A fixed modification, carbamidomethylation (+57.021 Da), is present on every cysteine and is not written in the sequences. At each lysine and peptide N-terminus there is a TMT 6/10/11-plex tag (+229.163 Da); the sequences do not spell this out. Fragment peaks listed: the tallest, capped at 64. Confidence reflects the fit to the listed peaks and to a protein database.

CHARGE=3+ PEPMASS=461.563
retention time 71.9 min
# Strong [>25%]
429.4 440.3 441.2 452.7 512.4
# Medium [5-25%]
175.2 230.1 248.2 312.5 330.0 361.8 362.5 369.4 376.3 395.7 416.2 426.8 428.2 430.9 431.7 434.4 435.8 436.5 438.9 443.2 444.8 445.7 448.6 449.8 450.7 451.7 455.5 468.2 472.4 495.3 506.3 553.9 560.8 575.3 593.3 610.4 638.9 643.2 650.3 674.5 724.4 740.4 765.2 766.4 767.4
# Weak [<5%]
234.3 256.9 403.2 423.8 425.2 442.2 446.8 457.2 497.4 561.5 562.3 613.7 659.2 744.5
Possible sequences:
#1 LYSMM[+15.9949]AEHR 0.75
#2 LYSM[+15.9949]MAEHR 0.25
Observed mass: 1381.667 Da
Ions assigned, assuming the first:
| m/z | ion |
|---|---|
| 175.2 | y1 |
| 512.4 | y4 |
| 256.9 | y4++ |
| 395.7 | y6++ |
| 506.3 | b2 |
| 593.3 | b3 |
| 724.4 | b4 |

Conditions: The sample derives from Paratrimastix pyriformis. Recorded for this sample: material: cells; tmt channels: differential centrifugation subcellular fractions (LOPIT). Digestion enzyme: trypsin. MS2 spectra: CID, acquired on Orbitrap Fusion. Fragment m/z values are accurate only to about 0.5.